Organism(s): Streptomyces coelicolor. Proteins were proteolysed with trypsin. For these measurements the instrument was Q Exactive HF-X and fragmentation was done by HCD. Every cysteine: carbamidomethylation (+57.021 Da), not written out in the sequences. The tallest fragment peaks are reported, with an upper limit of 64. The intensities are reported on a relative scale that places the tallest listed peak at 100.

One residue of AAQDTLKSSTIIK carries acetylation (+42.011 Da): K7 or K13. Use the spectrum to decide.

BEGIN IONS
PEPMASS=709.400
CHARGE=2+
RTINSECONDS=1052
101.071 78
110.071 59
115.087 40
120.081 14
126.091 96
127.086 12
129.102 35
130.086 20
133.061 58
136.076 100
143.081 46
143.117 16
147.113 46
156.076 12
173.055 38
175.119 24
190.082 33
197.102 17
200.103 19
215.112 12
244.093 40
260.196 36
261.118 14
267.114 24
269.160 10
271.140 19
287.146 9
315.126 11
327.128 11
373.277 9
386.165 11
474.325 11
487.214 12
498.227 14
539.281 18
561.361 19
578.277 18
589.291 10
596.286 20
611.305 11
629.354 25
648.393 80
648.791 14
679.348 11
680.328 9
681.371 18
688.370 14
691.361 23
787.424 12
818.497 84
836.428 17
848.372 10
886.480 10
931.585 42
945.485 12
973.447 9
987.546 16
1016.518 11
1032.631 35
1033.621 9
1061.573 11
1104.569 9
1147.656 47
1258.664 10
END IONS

Modification site K7, peptide AAQDTLK(ac)SSTIIK. The ions y1 at 147.113, y2 at 260.196 and y6 at 648.393 fit K7 and not K13.

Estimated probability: 99%
Assigned peaks: 101.071 is Imm-Q | 115.087 is a2 | 126.091 is Imm-K(ac)-NH3 | 129.102 is y1-H2O | 130.086 is y1-NH3 | 143.081 is b2 | 143.117 is Imm-K(ac) | 147.113 is y1 | 260.196 is y2 | 271.140 is b3 | 373.277 is y3 | 386.165 is b4 | 474.325 is y4 | 487.214 is b5 | 561.361 is y5 | 629.354 is y11-H2O 2+ | 648.393 is y6 | 818.497 is y7 | 931.585 is y8 | 1032.631 is y9 | 1147.656 is y10